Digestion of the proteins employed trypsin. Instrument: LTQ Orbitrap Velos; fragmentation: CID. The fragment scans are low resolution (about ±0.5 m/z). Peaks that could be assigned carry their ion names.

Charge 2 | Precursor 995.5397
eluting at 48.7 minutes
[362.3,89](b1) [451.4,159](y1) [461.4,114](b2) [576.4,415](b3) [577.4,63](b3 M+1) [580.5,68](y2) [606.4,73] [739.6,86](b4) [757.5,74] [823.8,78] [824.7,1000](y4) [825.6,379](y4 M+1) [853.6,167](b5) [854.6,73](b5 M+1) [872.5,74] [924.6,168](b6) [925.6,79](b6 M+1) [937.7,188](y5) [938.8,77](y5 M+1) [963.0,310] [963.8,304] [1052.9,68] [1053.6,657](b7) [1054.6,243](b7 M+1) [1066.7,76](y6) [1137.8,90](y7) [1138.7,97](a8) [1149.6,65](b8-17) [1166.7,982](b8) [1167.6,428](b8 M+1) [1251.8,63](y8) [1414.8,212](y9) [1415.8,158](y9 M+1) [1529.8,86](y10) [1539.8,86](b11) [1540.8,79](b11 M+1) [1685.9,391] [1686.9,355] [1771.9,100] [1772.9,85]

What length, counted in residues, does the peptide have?
12 residues.

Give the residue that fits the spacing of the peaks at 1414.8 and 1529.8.
Delta = 115.0; match: aspartate (D) (residue mass 115.0).

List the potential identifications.
1. [iTRAQ8plex]-GVDYNAEIPFEK[iTRAQ8plex]: 0.99